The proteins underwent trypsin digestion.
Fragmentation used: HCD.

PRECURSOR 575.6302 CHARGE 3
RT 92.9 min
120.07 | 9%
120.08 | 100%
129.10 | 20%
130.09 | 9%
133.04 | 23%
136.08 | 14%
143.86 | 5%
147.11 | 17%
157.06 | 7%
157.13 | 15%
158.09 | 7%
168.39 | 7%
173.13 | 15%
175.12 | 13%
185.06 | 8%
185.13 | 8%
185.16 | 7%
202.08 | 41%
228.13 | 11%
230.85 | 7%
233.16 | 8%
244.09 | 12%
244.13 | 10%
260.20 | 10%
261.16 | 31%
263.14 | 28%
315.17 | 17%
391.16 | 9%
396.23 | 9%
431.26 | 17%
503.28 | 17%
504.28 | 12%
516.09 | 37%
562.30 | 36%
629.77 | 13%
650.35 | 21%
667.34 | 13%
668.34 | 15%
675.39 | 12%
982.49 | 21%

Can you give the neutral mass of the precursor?
1723.869 Da. Working: subtract the proton mass 1.00728 from the m/z, then multiply by 3.

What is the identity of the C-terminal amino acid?
Lysine [K].

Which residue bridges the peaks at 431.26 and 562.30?
That is a gap of 131.04, so it matches methionine (M) (residue mass 131.04).

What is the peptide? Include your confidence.
SNILDSIC(cam)FIMGINK (0.99)

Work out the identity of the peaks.
120.08 immonium F; 202.08 b2; 562.30 y5; 261.16 y2; 133.04 immonium C(cam); 982.49 y8; 129.10 y1-H2O; 147.11 y1; 431.26 y4; 315.17 b3; 675.39 y6; 228.13 NI internal; 244.13 y2-NH3; 130.09 y1-NH3; 185.06 b2-NH3